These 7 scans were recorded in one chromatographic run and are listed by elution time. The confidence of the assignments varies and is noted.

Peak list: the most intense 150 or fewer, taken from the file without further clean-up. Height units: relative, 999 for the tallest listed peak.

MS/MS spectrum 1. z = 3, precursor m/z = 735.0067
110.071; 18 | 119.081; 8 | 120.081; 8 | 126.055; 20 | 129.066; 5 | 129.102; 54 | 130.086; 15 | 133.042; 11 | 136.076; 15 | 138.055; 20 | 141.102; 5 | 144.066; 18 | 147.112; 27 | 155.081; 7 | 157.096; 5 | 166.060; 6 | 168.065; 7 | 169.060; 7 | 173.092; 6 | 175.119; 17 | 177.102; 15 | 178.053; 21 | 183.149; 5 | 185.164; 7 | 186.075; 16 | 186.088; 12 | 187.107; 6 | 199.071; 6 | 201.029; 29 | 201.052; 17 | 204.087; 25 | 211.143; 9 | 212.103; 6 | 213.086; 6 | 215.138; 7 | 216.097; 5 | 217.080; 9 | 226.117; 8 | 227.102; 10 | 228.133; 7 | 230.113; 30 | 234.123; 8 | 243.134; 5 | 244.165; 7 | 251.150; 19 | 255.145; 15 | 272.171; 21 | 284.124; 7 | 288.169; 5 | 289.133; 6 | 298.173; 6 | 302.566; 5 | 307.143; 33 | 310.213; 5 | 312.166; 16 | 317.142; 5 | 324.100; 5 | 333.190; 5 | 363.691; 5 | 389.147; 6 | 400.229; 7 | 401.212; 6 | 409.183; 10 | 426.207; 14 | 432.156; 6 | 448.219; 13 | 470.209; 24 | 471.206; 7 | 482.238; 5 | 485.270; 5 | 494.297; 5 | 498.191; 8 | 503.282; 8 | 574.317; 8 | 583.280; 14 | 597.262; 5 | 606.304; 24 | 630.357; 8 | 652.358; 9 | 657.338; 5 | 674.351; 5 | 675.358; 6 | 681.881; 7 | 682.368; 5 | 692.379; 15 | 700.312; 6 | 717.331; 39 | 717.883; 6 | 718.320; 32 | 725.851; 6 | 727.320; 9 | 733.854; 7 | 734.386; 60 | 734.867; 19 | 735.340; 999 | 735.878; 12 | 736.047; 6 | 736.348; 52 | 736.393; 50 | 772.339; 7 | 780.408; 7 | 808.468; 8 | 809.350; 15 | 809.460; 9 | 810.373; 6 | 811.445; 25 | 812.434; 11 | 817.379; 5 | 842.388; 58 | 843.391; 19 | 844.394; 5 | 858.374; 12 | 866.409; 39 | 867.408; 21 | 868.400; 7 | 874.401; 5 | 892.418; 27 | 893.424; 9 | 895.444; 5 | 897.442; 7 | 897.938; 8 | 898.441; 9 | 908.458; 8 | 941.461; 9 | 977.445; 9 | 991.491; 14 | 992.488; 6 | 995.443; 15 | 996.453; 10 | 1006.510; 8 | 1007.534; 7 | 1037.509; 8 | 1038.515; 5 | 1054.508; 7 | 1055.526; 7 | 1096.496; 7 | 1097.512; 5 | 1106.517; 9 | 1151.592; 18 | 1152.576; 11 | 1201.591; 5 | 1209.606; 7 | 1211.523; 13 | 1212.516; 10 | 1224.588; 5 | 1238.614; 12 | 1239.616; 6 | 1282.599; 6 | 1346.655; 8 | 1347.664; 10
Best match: KTTATATC[Carbamidomethyl]GVDTEGPELYC[Carbamidomethyl]K with an M+1 precursor
Estimated confidence: confident
Competing matches: n/a
Molecular formula: C91H148N24O35S2
Calculated mass: 2200.9980 Da
Precursor neutral mass: 2201.998 Da (M+1 peak)
Order not shown by the fragments: K1-T5, C8-G9, G14-E16
Labelled peaks: 129.102 [y1-H2O]; 130.086 [y1-NH3]; 133.042 [Imm-C(cam)]; 136.076 [Imm-Y]; 147.112 [y1]; 157.096 [b3-H2O^2]; 284.124 [internal-EGP]; 289.133 [y2-H2O]; 307.143 [y2]; 432.156 [internal-C[Carbamidomethyl]GVD]; 470.209 [y3]; 485.270 [b5-H2O]; 503.282 [b5]; 574.317 [b6]; 583.280 [y4]; 597.262 [y10-H2O^2]; 675.358 [b7]; 810.373 [b16^2]; 817.379 [b8-H2O]; 866.409 [y7]; 867.408 [y7+i]; 874.401 [b9-H2O]; 892.418 [b9]; 893.424 [b9+i]; 977.445 [y8-H2O]; 991.491 [b10]; 992.488 [b10+i]; 995.443 [y8]; 996.453 [y8+i]; 1096.496 [y9]; 1106.517 [b11]; 1211.523 [y10]; 1212.516 [y10+i]

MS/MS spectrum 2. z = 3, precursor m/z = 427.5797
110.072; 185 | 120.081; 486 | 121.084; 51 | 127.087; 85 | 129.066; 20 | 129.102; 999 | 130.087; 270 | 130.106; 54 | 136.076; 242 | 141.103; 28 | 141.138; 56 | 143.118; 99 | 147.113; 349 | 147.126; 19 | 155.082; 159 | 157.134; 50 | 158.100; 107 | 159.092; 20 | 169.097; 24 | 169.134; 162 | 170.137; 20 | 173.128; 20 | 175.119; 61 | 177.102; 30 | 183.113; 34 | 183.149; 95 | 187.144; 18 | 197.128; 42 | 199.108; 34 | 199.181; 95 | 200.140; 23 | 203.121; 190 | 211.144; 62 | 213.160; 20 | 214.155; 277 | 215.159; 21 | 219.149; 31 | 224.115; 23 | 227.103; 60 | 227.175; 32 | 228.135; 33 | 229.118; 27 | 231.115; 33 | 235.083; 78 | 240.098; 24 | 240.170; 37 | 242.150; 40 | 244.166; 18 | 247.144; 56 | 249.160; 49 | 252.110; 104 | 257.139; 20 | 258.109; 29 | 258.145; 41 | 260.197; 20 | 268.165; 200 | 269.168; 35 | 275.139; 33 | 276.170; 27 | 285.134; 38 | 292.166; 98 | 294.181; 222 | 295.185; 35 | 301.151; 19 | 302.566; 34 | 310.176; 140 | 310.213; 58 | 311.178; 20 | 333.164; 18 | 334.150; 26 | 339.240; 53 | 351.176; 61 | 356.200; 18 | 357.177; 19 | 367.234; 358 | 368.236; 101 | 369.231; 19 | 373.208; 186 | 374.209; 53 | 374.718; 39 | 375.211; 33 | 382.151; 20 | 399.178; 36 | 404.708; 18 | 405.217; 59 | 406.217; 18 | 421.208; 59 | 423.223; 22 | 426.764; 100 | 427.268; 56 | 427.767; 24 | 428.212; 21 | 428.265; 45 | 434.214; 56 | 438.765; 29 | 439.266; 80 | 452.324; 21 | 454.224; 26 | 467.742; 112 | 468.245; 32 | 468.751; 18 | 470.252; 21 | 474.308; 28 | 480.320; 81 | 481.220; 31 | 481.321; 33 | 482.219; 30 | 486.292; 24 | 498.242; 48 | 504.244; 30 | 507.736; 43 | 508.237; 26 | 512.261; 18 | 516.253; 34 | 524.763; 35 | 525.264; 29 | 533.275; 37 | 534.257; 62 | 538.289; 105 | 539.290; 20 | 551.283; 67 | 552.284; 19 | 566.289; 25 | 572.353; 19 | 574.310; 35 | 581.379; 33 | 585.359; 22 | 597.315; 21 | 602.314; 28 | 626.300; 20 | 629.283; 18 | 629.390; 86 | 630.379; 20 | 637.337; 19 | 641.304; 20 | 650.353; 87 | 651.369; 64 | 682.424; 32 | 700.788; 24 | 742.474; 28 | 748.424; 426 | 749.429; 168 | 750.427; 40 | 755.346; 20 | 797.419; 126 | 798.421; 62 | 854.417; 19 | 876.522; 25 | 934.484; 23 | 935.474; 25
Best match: [Carbamidomethyl]-AIYKPIVEYK
Estimated confidence: likely
Competing matches: n/a
Precursor neutral mass: 1279.717 Da
Labelled peaks: 129.066 [b1]; 129.102 [y1-H2O]; 130.087 [y1-NH3]; 130.106 [y1-H2O+i]; 136.076 [Imm-Y]; 147.113 [y1]; 214.155 [a2]; 215.159 [a2+i]; 242.150 [b2]; 292.166 [y2-H2O]; 310.176 [y2]; 310.213 [internal-PIV]; 311.178 [y2+i]; 339.240 [internal-KPI]; 374.718 [y6^2]; 405.217 [b3]; 406.217 [b3+i]; 421.208 [y3-H2O]; 438.765 [y7^2]; 538.289 [y4]; 539.290 [y4+i]; 651.369 [y5]; 748.424 [y6]; 749.429 [y6+i]; 750.427 [y6+2i]; 876.522 [y7]

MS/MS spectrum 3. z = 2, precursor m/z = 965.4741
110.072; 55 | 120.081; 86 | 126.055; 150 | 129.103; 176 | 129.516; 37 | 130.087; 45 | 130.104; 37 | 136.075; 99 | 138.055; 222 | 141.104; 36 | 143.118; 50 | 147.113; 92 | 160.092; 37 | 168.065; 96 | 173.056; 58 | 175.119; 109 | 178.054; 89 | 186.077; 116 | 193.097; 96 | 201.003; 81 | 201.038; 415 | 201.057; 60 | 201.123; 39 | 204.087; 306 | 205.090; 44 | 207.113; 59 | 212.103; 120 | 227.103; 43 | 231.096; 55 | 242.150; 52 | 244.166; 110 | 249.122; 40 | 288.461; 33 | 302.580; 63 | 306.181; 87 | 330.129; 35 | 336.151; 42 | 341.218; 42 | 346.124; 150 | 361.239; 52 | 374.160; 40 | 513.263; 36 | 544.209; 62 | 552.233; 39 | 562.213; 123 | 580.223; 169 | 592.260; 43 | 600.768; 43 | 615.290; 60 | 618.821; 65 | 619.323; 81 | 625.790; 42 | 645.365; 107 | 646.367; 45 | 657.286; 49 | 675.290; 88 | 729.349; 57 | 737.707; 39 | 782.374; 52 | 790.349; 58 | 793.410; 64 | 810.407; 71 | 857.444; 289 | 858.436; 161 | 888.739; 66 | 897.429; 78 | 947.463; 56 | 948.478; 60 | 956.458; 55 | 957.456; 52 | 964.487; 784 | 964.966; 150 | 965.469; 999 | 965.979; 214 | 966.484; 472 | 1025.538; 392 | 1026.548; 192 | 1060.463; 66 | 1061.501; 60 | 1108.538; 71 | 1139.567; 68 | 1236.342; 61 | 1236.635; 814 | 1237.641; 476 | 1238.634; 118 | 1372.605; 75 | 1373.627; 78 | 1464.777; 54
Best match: SFTEDLPNPAPDTSGRPK with an M+1 precursor
Estimated confidence: confident
Competing matches: n/a
Molecular formula: C83H129N23O30
Calculated mass: 1927.9276 Da
Precursor neutral mass: 1928.934 Da (M+1 peak)
Order not shown by the fragments: S1-T3, E4-D5, P9-A10, P11-D12, T13-R16
Labelled peaks: 120.081 [Imm-F]; 129.103 [y1-H2O]; 130.087 [y1-NH3]; 130.104 [y1-H2O+i]; 147.113 [y1]; 207.113 [a2]; 244.166 [y2]; 336.151 [b3]; 346.124 [internal-TED]; 513.263 [y10^2]; 562.213 [b5-H2O]; 580.223 [b5]; 618.821 [y12^2]; 619.323 [y12^2+i]; 645.365 [y6]; 646.367 [y6+i]; 675.290 [b6-H2O]; 790.349 [b7]; 857.444 [y8]; 956.458 [parent-NH3^2]; 964.966 [parent^2]; 965.469 [parent^2+i]; 965.979 [parent^2+2i]; 966.484 [parent^2+3i]; 1025.538 [y10]; 1026.548 [y10+i]; 1139.567 [y11]; 1236.635 [y12]; 1237.641 [y12+i]; 1238.634 [y12+2i]

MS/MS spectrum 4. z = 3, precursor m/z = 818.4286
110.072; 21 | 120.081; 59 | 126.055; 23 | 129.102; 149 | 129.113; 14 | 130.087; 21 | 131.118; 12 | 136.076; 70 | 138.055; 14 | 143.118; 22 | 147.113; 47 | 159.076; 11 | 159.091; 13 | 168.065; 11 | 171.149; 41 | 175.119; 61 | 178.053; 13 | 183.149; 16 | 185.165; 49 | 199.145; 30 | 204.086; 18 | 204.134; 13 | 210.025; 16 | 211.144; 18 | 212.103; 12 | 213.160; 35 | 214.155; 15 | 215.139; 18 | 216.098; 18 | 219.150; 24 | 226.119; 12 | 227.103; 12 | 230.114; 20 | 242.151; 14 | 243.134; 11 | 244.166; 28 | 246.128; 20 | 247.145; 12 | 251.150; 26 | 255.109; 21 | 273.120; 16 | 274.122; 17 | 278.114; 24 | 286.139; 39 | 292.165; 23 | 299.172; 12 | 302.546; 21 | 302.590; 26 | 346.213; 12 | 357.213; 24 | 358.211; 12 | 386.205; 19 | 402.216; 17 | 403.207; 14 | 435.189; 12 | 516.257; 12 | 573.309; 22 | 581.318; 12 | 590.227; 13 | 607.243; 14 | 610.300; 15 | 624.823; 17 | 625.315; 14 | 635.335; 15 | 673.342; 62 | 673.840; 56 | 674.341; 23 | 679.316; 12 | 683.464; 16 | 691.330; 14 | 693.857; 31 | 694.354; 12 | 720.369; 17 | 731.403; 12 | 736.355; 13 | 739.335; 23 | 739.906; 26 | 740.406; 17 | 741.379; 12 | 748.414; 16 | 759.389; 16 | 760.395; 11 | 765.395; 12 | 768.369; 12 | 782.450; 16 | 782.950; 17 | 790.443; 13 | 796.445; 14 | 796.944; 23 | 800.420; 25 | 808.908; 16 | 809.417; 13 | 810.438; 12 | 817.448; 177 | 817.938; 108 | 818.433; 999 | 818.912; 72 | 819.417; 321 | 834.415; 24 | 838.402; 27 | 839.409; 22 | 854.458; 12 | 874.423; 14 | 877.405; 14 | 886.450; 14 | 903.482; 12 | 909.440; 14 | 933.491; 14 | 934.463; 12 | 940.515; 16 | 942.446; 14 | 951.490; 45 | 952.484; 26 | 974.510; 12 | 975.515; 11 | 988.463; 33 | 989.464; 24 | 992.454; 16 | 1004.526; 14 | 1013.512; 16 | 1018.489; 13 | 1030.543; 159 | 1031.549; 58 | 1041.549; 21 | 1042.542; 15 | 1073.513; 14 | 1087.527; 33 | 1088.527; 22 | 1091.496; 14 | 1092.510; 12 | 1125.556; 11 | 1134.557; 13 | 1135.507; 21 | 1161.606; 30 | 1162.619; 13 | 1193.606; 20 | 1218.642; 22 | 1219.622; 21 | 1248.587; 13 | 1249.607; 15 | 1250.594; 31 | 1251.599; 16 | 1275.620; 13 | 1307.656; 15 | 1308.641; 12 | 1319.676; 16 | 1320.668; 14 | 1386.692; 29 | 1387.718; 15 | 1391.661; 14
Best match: YKETLLGQAQ[Deamidated]TGPIIVEHDNPK with an M+1 precursor
Estimated confidence: likely
Competing matches: YKETLLGQAQTGPIIVEHDNPK with an M+2 precursor (unlikely)
Precursor neutral mass: 2452.264 Da (M+1 peak)
Labelled peaks under the best match: 110.072 [Imm-H]; 129.102 [y1-H2O]; 130.087 [y1-NH3]; 136.076 [Imm-Y]; 147.113 [y1]; 244.166 [y2]; 292.165 [b2]; 358.211 [y3]; 581.318 [y10^2]; 610.300 [y5]; 635.335 [b5]; 731.403 [b6-NH3]; 739.335 [y6]; 748.414 [b6]; 838.402 [y7]; 839.409 [y7+i]; 933.491 [b8]; 934.463 [y8-NH3]; 951.490 [y8]; 1004.526 [b9]; 1161.606 [y10]; 1162.619 [y10+i]; 1218.642 [y11]; 1319.676 [y12]; 1320.668 [y12+i]

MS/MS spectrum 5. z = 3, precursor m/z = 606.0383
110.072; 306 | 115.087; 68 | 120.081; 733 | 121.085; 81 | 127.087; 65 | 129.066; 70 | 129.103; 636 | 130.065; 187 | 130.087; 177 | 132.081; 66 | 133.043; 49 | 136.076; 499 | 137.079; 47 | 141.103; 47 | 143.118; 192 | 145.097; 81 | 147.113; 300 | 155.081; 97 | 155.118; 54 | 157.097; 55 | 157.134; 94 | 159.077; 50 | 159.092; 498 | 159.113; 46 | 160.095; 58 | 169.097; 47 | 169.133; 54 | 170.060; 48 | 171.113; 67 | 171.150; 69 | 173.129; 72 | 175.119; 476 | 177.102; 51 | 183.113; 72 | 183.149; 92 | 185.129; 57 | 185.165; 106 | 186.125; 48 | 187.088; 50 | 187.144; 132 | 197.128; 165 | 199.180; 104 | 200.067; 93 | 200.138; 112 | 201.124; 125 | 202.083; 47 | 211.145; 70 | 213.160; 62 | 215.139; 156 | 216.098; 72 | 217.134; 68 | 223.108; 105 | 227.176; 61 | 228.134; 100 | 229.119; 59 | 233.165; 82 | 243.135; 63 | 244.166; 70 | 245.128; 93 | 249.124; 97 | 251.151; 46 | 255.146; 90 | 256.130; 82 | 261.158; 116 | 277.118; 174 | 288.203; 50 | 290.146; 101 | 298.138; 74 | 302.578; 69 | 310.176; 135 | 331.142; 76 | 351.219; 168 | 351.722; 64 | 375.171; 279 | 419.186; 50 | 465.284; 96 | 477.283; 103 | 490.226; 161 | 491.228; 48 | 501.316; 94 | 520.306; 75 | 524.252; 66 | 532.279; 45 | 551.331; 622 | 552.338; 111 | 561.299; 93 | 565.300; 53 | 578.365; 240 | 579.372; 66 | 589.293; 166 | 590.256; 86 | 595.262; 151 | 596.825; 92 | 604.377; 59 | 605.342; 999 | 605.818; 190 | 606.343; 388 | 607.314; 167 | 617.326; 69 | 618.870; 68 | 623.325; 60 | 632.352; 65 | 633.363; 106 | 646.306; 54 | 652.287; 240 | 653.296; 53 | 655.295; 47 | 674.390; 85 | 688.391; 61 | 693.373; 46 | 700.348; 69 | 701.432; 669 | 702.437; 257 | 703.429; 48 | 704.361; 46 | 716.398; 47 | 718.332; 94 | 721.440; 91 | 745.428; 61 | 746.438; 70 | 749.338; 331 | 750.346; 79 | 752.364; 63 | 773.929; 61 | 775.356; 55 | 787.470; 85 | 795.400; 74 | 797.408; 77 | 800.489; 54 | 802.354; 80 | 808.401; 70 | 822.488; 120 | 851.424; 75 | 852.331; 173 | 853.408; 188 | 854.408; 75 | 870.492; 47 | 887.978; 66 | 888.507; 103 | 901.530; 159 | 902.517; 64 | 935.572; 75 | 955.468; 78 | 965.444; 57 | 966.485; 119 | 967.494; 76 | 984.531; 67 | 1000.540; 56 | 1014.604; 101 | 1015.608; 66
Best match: TILHLPPEIVPSTLKR with an M+2 precursor
Estimated confidence: likely
Competing matches: n/a
Precursor neutral mass: 1815.093 Da (M+2 peak)
Labelled peaks: 110.072 [Imm-H]; 175.119 [y1]; 187.144 [a2]; 197.128 [b2-H2O]; 200.138 [y3-NH3^2]; 215.139 [b2]; 351.219 [y6^2]; 351.722 [y6^2+i]; 465.284 [b4]; 578.365 [b5]; 579.372 [b5+i]; 604.377 [y5]; 618.870 [y11^2]; 633.363 [internal-PPEIVP]; 701.432 [y6]; 702.437 [y6+i]; 1014.604 [b9]; 1015.608 [b9+i]

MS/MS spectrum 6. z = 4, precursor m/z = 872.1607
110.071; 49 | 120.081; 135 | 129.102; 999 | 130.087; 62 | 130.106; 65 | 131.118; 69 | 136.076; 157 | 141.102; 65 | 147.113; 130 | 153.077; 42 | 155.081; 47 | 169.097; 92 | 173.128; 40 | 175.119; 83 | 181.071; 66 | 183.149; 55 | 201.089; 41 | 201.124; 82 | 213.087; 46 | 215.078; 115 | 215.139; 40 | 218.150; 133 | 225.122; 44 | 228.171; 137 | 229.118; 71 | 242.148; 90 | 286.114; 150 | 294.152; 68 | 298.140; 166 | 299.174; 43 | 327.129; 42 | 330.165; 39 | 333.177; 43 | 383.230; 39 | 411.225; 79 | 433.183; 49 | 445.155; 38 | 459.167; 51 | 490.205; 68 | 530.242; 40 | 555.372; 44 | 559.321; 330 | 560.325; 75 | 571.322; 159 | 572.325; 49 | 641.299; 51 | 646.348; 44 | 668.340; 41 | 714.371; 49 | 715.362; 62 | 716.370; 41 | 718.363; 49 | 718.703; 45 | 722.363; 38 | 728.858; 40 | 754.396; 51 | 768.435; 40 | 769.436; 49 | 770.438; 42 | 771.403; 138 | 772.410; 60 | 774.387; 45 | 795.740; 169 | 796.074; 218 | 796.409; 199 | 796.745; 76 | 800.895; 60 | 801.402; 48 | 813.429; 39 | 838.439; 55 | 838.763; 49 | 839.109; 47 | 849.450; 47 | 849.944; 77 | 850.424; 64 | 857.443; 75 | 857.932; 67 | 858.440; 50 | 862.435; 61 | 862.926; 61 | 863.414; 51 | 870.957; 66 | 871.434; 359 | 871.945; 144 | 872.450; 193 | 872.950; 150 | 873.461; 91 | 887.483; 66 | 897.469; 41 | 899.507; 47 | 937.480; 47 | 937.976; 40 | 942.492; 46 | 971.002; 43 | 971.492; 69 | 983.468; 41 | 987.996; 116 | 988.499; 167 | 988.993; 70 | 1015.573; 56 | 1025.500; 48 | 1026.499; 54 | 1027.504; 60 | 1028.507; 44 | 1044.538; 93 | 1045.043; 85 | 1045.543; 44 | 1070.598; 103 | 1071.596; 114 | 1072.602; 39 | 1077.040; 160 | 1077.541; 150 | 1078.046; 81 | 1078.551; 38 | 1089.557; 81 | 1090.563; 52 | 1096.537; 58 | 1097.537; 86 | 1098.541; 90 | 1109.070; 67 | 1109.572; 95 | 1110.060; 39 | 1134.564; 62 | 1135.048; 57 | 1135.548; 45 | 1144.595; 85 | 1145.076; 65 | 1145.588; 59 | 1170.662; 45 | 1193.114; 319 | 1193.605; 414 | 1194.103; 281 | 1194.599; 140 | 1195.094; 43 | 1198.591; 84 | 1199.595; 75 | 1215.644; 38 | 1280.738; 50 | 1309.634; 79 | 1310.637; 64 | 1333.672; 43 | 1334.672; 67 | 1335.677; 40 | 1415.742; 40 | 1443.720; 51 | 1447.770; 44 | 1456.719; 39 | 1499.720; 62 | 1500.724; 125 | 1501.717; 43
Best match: LDDDVDEAETIDPDNLLDDDDLKKPDPSSLR with an M+2 precursor
Estimated confidence: probable
Competing matches: n/a
Molecular formula: C145H231N37O62
Calculated mass: 3482.6060 Da
Precursor neutral mass: 3484.614 Da (M+2 peak)
Order not shown by the fragments: L1-D2, V5-I11, P13-D14, N15-L16, D18-K23, P25-D26, P27-L30
Labelled peaks: 175.119 [y1]; 201.124 [a2]; 229.118 [b2]; 459.167 [b4]; 559.321 [y5]; 560.325 [y5+i]; 718.363 [y19^3]; 718.703 [y19^3+i]; 771.403 [y7]; 772.410 [y7+i]; 800.895 [y14^2]; 801.402 [y14^2+i]; 857.443 [y15^2]; 899.507 [y8]; 971.002 [y17^2]; 1077.040 [y19^2]; 1077.541 [y19^2+i]; 1078.046 [y19^2+2i]; 1078.551 [y19^2+3i]; 1134.564 [y20^2]

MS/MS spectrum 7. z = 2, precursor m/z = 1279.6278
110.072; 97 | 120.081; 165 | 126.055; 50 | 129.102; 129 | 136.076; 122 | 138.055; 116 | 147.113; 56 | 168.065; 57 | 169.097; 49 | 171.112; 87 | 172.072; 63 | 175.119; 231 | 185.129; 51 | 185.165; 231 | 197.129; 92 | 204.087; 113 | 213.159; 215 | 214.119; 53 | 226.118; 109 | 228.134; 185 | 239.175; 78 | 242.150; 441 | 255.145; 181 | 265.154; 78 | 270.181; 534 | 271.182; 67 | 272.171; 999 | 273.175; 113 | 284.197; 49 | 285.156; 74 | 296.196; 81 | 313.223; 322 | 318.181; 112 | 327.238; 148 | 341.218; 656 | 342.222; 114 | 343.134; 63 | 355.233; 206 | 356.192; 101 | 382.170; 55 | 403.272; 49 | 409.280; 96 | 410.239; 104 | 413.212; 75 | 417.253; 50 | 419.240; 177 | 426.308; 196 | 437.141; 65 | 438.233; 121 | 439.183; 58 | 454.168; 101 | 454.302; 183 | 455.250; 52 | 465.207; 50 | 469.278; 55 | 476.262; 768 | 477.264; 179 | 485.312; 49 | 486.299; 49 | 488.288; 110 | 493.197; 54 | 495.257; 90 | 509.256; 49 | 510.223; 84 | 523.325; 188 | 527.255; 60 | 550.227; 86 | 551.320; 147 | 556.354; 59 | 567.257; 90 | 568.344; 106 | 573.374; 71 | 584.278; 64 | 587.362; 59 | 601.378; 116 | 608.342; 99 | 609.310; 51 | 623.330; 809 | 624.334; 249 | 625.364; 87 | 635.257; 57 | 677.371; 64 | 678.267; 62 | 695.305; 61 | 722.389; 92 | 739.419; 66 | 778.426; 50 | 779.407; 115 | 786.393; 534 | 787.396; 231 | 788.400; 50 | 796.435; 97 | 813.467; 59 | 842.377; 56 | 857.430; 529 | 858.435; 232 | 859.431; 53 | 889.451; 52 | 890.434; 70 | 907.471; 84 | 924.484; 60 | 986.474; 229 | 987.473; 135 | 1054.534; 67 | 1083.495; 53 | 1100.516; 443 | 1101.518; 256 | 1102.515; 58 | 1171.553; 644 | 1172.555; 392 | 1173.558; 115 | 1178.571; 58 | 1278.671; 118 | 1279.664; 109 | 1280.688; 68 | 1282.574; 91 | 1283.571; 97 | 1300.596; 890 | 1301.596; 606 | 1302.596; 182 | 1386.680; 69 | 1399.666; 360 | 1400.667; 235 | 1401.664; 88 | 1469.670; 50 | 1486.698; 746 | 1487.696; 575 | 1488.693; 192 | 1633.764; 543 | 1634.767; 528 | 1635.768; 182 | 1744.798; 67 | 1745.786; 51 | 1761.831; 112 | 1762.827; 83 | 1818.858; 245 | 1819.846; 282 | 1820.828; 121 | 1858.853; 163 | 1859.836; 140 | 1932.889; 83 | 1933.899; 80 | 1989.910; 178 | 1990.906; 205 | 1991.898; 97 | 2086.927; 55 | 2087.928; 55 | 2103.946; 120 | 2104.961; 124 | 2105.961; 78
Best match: VLGALNGNGQFSVEANEAYFGFPR with an M+1 precursor
Estimated confidence: confident
Competing matches: n/a
Molecular formula: C116H169N31O35
Calculated mass: 2556.2397 Da
Precursor neutral mass: 2557.241 Da (M+1 peak)
Order not shown by the fragments: V1-L2
Labelled peaks: 120.081 [Imm-F]; 136.076 [Imm-Y]; 171.112 [internal-LG]; 172.072 [internal-NG]; 175.119 [y1]; 185.129 [internal-AL]; 185.165 [a2]; 213.159 [b2]; 228.134 [internal-LN]; 242.150 [internal-LGA]; 255.145 [y2-NH3]; 270.181 [b3]; 271.182 [b3+i]; 272.171 [y2]; 273.175 [y2+i]; 285.156 [internal-LNG]; 313.223 [a4]; 341.218 [b4]; 342.222 [b4+i]; 343.134 [internal-NGNG]; 355.233 [internal-LGAL]; 356.192 [internal-GALN]; 419.240 [y3]; 426.308 [a5]; 454.302 [b5]; 476.262 [y4]; 477.264 [y4+i]; 551.320 [b6-NH3]; 568.344 [b6]; 608.342 [b7-NH3]; 623.330 [y5]; 624.334 [y5+i]; 625.364 [b7]; 722.389 [b8-NH3]; 778.426 [b9-H2O]; 779.407 [b9-NH3]; 786.393 [y6]; 787.396 [y6+i]; 788.400 [y6+2i]; 796.435 [b9]; 857.430 [y7]; 858.435 [y7+i]; 859.431 [y7+2i]; 907.471 [b10-NH3]; 924.484 [b10]; 986.474 [y8]; 987.473 [y8+i]; 1054.534 [b11-NH3]; 1083.495 [y9-NH3]; 1100.516 [y9]; 1101.518 [y9+i]; 1102.515 [y9+2i]; 1171.553 [y10]; 1172.555 [y10+i]; 1173.558 [y10+2i]; 1282.574 [y11-H2O]; 1283.571 [y11-NH3]; 1300.596 [y11]; 1301.596 [y11+i]; 1302.596 [y11+2i]; 1399.666 [y12]; 1400.667 [y12+i]; 1401.664 [y12+2i]; 1469.670 [y13-NH3]; 1486.698 [y13]; 1487.696 [y13+i]; 1488.693 [y13+2i]; 1633.764 [y14]; 1634.767 [y14+i]; 1635.768 [y14+2i]; 1744.798 [y15-NH3]; 1761.831 [y15]; 1762.827 [y15+i]; 1818.858 [y16]; 1819.846 [y16+i]; 1932.889 [y17]; 1933.899 [y17+i]; 1989.910 [y18]; 1990.906 [y18+i]; 1991.898 [y18+2i]; 2086.927 [y19-NH3]; 2087.928 [y19-NH3+i]; 2103.946 [y19]; 2104.961 [y19+i]; 2105.961 [y19+2i]

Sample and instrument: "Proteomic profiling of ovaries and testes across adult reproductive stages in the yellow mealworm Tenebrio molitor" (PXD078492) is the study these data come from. In terms of species, the sample is from Tenebrio molitor. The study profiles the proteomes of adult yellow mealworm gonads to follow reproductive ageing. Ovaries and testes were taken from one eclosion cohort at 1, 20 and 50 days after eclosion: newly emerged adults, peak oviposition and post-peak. Gonad proteins digested to peptides; EASY-nLC 1200 with C18 trap and 15 cm analytical column, 120-min gradient, Q Exactive HF, data-dependent acquisition. The sample: material: ovary; time: 1 days post-eclosion. Proteins were proteolysed with trypsin. Note that the data were acquired on Q Exactive HF with HCD fragmentation.